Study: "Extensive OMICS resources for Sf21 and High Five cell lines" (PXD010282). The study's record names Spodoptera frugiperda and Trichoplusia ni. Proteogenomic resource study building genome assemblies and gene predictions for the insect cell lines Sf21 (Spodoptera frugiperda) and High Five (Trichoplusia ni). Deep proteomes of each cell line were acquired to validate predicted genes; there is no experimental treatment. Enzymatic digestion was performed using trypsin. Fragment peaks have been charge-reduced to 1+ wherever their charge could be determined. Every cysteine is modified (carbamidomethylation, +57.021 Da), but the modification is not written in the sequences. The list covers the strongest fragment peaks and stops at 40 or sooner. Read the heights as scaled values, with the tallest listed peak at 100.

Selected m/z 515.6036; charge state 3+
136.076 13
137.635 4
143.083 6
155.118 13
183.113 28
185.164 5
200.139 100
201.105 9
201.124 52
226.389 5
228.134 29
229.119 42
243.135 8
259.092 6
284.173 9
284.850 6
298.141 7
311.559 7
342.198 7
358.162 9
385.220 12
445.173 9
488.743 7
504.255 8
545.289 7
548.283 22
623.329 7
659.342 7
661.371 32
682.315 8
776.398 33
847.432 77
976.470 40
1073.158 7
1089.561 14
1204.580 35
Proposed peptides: {"NIIDLEADLYTHK": 0.99}
Formula: C69H109N17O23
Mass error: +0.5 ppm
Intensity explained: 79%
Backbone bonds with an ion: 10 of 12
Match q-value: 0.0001
Species: Trichoplusia ni
Observed mass: 1543.789 Da
Assignments: 136.076 (imm Y); 200.139 (a2); 201.124 (internal ID-CO); 228.134 (b2); 229.119 (internal ID); 243.135 (internal LE); 284.173 (y2); 358.162 (internal DLE); 385.220 (y3); 488.743 (y8++); 545.289 (y9++); 548.283 (y4); 659.342 (y11++); 661.371 (y5); 776.398 (y6); 847.432 (y7); 976.470 (y8); 1089.561 (y9); 1204.580 (y10)